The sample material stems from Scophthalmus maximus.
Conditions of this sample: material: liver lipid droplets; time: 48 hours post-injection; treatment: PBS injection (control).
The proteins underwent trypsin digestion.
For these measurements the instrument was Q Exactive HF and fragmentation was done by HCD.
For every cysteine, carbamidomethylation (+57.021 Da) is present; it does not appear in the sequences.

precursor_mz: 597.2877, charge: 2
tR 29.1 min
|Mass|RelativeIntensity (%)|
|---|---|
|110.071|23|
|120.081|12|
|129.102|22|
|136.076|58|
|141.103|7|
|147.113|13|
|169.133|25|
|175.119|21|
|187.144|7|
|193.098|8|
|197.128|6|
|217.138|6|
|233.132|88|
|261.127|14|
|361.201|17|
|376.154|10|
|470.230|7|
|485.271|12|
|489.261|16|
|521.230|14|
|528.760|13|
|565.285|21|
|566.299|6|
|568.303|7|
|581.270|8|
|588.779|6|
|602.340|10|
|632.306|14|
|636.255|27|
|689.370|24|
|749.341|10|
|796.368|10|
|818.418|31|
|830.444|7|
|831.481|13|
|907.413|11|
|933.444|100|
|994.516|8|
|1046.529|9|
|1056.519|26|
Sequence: M[+15.9949]IDESLQWR - firm
Formula: C51H80N14O17S
Precursor mass error: +5.2 ppm
Order not fixed by the main ion series: none
Fragment matches: y(1) 175.119, b(2)-CH4SO 197.128, a(2) 233.132, b(2) 261.127, y(2) 361.201, b(3) 376.154, y(3) 489.261, precursor-CH4SO++ 565.285, precursor-NH3++ 588.779, y(4) 602.340, y(5) 689.370, y(6) 818.418, y(7) 933.444, y(8) 1046.529
Apparently also in the isolation window: KGADIM[+15.9949]YSGTIDCWR/3 at m/z 596.94, with b(5) 485.271, y(3) 521.230, b(6) 632.306, y(4) 636.255, y(5) 749.341, y(7) 907.413